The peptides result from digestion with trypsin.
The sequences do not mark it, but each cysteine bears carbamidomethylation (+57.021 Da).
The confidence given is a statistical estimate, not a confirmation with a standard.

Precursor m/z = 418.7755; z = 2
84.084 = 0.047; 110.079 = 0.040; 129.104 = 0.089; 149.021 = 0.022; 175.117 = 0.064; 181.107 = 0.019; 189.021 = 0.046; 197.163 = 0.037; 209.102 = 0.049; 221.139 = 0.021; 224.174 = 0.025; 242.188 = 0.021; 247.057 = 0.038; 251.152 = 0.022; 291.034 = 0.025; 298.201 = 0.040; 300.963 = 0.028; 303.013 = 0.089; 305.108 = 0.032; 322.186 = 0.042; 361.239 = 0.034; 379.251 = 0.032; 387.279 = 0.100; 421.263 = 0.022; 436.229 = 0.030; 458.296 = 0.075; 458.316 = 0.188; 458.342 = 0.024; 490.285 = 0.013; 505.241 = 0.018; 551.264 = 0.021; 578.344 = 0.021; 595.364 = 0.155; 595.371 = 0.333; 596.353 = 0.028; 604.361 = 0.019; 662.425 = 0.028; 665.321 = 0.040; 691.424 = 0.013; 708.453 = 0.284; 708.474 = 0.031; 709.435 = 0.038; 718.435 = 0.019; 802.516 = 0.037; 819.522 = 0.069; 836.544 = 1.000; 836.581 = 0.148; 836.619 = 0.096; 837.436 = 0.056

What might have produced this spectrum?
* KLHAIVR, probability 0.99

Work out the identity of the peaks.
84.084 -> imm K-NH3, 175.117 -> y1, 221.139 -> y4-NH3^2, 224.174 -> b2-H2O, 242.188 -> b2, 322.186 -> int. LHA, 361.239 -> b3-H2O, 379.251 -> b3, 387.279 -> y3, 421.263 -> int. HAIV, 458.316 -> y4, 578.344 -> y5-NH3, 595.364 -> y5, 662.425 -> b6, 691.424 -> y6-NH3, 708.453 -> y6, 836.544 -> precursor

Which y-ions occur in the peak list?
y1, y3, y4, y5 and y6.

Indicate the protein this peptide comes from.
Aspartyl/glutamyl-tRNA(Asn/Gln) amidotransferase subunit B (gatB, O25372, Helicobacter pylori), residues 169 to 175.